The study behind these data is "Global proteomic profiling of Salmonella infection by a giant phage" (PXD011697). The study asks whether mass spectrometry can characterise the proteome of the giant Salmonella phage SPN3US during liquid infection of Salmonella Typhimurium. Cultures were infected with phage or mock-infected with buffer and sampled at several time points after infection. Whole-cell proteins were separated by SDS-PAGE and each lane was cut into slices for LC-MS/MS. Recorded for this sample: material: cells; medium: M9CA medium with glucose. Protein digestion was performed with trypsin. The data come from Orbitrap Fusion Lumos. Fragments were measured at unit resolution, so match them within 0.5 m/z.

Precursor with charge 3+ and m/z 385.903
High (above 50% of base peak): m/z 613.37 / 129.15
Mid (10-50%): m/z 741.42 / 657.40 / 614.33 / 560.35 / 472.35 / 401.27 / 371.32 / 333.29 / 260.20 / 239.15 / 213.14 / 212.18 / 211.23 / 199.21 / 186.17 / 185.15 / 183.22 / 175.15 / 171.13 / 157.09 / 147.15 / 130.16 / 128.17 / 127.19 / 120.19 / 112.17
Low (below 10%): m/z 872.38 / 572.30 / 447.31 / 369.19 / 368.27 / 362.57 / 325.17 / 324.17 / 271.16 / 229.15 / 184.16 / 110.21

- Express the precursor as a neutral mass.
  Take the m/z, subtract 1.00728, multiply what remains by 3, and you get 1154.687 Da.

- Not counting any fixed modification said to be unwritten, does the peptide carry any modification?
  No modification to report.

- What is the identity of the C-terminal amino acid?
  Arginine (R)

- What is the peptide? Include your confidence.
  VLAMKPDIIR
Estimated confidence: confident, 99%
Not ruled out: none

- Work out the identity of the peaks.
  157.09 -> y1-H2O, 175.15 -> y1, 185.15 -> a2, 213.14 -> b2, 271.16 -> y2-NH3, 371.32 -> y6++, 401.27 -> y3, 472.35 -> y8++, 613.37 -> y5, 614.33 -> y5 isotope, 741.42 -> y6, 872.38 -> y7